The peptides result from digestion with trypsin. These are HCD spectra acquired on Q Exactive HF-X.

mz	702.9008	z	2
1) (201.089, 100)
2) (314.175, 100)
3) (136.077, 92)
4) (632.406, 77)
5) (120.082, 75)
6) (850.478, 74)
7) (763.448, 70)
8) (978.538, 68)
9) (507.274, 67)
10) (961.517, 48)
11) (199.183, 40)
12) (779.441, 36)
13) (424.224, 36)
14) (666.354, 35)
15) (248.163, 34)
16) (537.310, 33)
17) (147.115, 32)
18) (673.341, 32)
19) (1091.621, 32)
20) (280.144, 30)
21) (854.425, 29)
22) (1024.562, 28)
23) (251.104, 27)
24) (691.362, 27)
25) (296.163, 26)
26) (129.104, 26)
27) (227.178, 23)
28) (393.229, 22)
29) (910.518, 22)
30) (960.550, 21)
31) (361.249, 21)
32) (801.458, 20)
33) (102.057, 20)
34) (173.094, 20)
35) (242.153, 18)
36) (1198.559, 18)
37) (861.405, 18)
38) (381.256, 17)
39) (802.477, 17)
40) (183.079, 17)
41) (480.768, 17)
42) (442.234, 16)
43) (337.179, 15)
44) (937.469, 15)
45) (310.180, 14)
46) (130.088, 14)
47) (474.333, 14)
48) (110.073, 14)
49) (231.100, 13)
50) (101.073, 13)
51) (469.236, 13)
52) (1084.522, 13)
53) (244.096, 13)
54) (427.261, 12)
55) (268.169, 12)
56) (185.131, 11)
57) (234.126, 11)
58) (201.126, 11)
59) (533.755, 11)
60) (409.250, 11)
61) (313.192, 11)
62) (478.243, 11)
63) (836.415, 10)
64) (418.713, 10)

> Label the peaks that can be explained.
b2 (201.089), b3 (314.175), imm(Y) (136.077), y7 (850.478), y8 (978.538), y8-NH3 (961.517), internal LI-CO (199.183), y6 (779.441), y3 (424.224), y5 (666.354), y4 (537.310), y1 (147.115), y9 (1091.621), b3-H2O (296.163), y1-H2O (129.104), internal LI (227.178), a1 (102.057), a2 (173.094), internal IQ (242.153), b2-H2O (183.079), y8-H2O^2 (480.768), internal QAIE (442.234), y2 (310.180), y1-NH3 (130.088), imm(Q) (101.073), b4 (427.261), internal AL (185.131), b4-H2O (409.250), internal IQA (313.192)

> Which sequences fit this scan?
EALIQAIEINYK (0.99)

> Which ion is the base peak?
The ion at m/z 201.089 is b2, corresponding to the first 2 residues (EA), charge 1+.